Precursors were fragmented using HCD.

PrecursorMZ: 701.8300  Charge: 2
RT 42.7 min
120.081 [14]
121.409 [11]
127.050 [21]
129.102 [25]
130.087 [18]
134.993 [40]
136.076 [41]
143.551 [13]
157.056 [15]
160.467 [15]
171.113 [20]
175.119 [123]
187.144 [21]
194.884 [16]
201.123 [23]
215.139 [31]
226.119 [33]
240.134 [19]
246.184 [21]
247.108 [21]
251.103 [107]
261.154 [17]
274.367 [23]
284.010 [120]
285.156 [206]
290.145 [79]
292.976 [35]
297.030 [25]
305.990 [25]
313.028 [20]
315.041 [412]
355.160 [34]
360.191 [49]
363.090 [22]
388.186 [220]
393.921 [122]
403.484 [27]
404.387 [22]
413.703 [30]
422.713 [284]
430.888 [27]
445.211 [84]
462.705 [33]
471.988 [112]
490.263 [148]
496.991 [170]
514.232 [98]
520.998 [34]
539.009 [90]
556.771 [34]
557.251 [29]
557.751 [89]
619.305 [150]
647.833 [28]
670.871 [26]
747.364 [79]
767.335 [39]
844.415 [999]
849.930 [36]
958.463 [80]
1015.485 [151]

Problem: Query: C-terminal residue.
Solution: Arginine, R.

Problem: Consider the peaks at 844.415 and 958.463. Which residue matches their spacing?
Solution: The match is asparagine (N): gap 114.048, residue mass 114.043.

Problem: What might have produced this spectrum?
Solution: [Gln->pyro-Glu]-QYLGNPQESLDR
Probability: 99%

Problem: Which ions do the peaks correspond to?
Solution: 136.076 -> Y immonium; 171.113 -> internal-LG; 175.119 -> y1; 201.123 -> internal-SL; 226.119 -> internal-PQ; 247.108 -> a2; 285.156 -> internal-LGN; 290.145 -> y2; 355.160 -> internal-PQE; 360.191 -> a3; 388.186 -> b3; 413.703 -> y7-H2O^2; 422.713 -> y7^2; 445.211 -> b4; 490.263 -> y4; 619.305 -> y5; 747.364 -> y6; 767.335 -> b7-NH3; 844.415 -> y7; 958.463 -> y8; 1015.485 -> y9

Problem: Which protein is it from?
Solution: Trafficking protein particle complex subunit 12 (TRAPPC12, Q8WVT3), residues 489 to 500.